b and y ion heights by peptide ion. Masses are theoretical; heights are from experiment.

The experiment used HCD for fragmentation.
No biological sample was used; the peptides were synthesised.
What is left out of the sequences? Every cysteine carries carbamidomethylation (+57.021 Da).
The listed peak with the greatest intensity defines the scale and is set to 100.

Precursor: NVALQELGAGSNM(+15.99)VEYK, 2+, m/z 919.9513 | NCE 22
-----
[1071.48, 100.00] "y10"
[943.42, 64.11] "y8"
[285.16, 41.02] "b3"
[1184.56, 39.75] "y11"
[768.43, 38.45] "b7"
[655.34, 32.06] "b6"
[1313.60, 32.06] "y12"
[1014.46, 28.20] "y9"
[1441.66, 26.93] "y13"
[398.24, 24.35] "b4"
[896.48, 24.35] "b9"
[310.18, 23.07] "y2"
[214.12, 21.79] "b2"
[439.22, 19.23] "y3"
[813.40, 17.94] "y15^2"
[886.40, 16.66] "y7"
[526.30, 14.10] "b5"
[777.88, 14.10] "y14^2"
[825.45, 12.82] "b8"
[799.37, 10.25] "y6"
[1529.73, 10.25] "b15"
[1554.75, 10.25] "y14"
[147.11, 8.97] "y1"
[1400.68, 8.97] "b14"
[538.29, 7.69] "y4"
[721.34, 7.69] "y13^2"
[953.51, 7.69] "b10"
[1625.78, 7.69] "y15"
[1692.79, 5.13] "b16"
[685.32, 3.85] "y5"
[1040.54, 3.85] "b11"
[1301.62, 3.85] "b13"
[862.93, 2.56] "y16^2"
[1154.58, 1.28] "b12"
-----

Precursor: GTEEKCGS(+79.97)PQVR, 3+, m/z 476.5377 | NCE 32
-----
[499.30, 100.00] "y4"
[159.08, 47.00] "b2"
[175.12, 37.99] "y1"
[402.25, 33.01] "y3"
[274.19, 31.01] "y2"
[506.23, 25.00] "y8^2"
[250.15, 22.00] "y4^2"
[883.35, 14.00] "y7"
[635.27, 12.00] "y10^2"
[723.32, 10.00] "y6"
[570.75, 7.00] "y9^2"
[442.18, 3.00] "y7^2"
-----

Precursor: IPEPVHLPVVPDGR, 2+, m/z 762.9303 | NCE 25
-----
[739.41, 100.00] "y7"
[706.39, 73.00] "y13^2"
[593.34, 70.02] "y11^2"
[232.14, 52.98] "y2"
[786.45, 48.00] "b7"
[1293.72, 29.00] "b12"
[673.37, 26.00] "b6"
[852.49, 24.00] "y8"
[989.55, 20.00] "y9"
[657.86, 18.99] "y12^2"
[444.22, 18.01] "y4"
[1185.67, 17.00] "y11"
[1081.64, 13.00] "b10"
[340.19, 10.00] "b3"
[495.28, 10.00] "y9^2"
[1314.72, 10.00] "y12"
[536.31, 9.00] "b5"
[211.14, 6.00] "b2"
[543.29, 5.00] "y5"
[982.57, 4.00] "b9"
[175.12, 3.00] "y1"
[1088.62, 2.00] "y10"
-----

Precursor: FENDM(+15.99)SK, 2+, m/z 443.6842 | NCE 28
-----
[610.25, 100.00] "y5"
[739.29, 49.00] "y6"
[277.12, 36.01] "b2"
[496.21, 9.00] "y4"
[381.18, 7.00] "y3"
[234.14, 5.00] "y2"
[147.11, 2.00] "y1"
[391.16, 2.00] "b3"
-----

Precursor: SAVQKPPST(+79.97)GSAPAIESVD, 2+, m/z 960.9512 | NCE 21
-----
[730.36, 100.00] "y7"
[1407.60, 95.02] "y14"
[1191.54, 93.02] "b12"
[801.40, 91.99] "y8"
[514.30, 87.99] "b5"
[386.20, 62.01] "b4"
[894.43, 46.00] "b18^2"
[844.90, 38.99] "b17^2"
[1472.71, 33.01] "b15"
[449.19, 32.01] "y4"
[1120.50, 28.00] "b11"
[562.27, 21.00] "y5"
[736.86, 21.00] "b15^2"
[832.38, 21.00] "y16^2"
[258.14, 20.00] "b3"
[881.92, 18.99] "y17^2"
[1359.63, 18.99] "b14"
[945.45, 15.00] "y10"
[1535.70, 10.00] "y15"
[680.32, 9.00] "b14^2"
-----

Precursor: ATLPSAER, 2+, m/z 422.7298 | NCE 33
-----
[559.28, 100.00] "y5"
[280.15, 28.00] "y5^2"
[462.23, 24.00] "y4"
[175.12, 22.00] "y1"
[672.37, 13.00] "y6"
[173.09, 12.00] "b2"
[375.20, 6.00] "y3"
[336.69, 1.00] "y6^2"
-----